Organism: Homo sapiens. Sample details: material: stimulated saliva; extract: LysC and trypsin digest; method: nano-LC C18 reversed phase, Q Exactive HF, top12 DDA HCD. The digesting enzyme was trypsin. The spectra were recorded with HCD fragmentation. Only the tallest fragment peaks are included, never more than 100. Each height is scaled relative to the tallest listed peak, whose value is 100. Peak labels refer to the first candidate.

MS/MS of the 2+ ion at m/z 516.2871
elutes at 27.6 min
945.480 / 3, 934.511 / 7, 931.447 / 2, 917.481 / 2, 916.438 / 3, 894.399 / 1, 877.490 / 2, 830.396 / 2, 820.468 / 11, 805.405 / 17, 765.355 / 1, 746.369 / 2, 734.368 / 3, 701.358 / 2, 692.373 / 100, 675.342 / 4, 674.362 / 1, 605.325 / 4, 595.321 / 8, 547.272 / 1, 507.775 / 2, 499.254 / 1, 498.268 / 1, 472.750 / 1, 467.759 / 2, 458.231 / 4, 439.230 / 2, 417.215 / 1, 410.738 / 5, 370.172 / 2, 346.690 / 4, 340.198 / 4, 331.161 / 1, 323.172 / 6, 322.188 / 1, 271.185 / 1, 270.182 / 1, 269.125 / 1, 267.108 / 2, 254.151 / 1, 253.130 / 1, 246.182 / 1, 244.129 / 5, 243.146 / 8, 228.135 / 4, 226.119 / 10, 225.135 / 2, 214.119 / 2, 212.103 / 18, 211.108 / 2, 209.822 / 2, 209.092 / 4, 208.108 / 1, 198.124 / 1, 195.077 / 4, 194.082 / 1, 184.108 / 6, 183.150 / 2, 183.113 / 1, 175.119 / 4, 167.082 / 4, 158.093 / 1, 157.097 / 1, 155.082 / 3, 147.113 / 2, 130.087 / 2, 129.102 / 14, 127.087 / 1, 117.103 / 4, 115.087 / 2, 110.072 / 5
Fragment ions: 127.087 (int. PG-CO); 129.102 (int. GV-CO); 155.082 (int. PG); 157.097 (int. GV); 158.093 (y1-NH3); 175.119 (y1); 184.108 (a2); 195.077 (b2-NH3); 212.103 (b2); 243.146 (int. NK); 254.151 (int. PGV); 322.188 (b3-H2O); 323.172 (b3-NH3); 340.198 (b3); 346.690 (y6++); 410.738 (y7++); 417.215 (int. PGVY); 439.230 (y3); 467.759 (y8++); 507.775 (precursor-NH3++); 595.321 (y5); 674.362 (y6-H2O); 675.342 (y6-NH3); 692.373 (y6); 820.468 (y7); 917.481 (y8-NH3); 934.511 (y8)
Shortlist:
#1 PNKPGVYTR (high)
Modifications: none
Intensity explained: 65%
Bonds covered: 6 of 8
Observed mass: 1030.560 Da